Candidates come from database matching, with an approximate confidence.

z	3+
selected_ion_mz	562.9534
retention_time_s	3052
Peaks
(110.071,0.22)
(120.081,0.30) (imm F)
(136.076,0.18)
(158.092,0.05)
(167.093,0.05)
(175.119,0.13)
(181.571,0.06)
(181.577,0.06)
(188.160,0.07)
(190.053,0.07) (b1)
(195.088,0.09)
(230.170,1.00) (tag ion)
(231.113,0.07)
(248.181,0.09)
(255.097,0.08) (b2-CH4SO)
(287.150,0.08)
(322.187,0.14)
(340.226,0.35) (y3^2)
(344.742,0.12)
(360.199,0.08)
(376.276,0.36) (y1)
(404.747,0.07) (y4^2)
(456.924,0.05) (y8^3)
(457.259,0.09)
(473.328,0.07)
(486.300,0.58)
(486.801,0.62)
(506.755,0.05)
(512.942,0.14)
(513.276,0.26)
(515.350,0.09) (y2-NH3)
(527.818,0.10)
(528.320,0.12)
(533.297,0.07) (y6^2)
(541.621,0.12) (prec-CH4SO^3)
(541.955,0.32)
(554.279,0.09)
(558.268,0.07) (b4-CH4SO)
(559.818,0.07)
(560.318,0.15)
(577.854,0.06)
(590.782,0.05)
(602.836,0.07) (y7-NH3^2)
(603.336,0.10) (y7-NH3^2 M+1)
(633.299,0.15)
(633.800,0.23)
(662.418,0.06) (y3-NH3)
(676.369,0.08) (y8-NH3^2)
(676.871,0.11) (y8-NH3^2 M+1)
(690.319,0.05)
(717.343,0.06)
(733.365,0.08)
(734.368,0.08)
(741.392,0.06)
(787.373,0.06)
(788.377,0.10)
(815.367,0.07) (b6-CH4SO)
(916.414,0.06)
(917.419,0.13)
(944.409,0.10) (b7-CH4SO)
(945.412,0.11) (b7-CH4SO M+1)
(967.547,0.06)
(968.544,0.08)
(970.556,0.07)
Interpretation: (ac)-M(ox)EFRQEEFRK(tmt) (0.98)
Mods: acetylation on the N-terminus, oxidation on M1 and a TMT 6/10/11-plex tag on K10
Calculated mass: 1685.8398 Da
Mass error: -0.9 ppm
Protein match: Vesicular glutamate transporter 1 (Slc17a7, Q3TXX4)
Protein positions: 1-10
Species: Mus musculus
Residues whose order the peaks leave open: F3-R4, Q5-E6, F8-R9
Probable co-eluting peptide: (tmt)-TK(tmt)PADM(ox)VIEAYGHGQR [z=4] - y1 175.119, y3 360.199, y5 554.279, y6 717.343, y7 788.377, y8 917.419

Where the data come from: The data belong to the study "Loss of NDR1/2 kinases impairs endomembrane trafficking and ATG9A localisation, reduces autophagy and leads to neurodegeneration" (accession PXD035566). The biological source of the sample is Mus musculus. Sample details: strain: C57BL/6J background; material: hippocampus; time: postnatal day 20; extract: total proteome (phospho-enrichment flow-through), high-pH reversed-phase fraction; tmt mix: 5 control and 5 Ndr1/2 double knockout hippocampi; fraction: high-pH fraction 4. Protease for the digest: trypsin. How were the spectra acquired? On Orbitrap Eclipse, using HCD.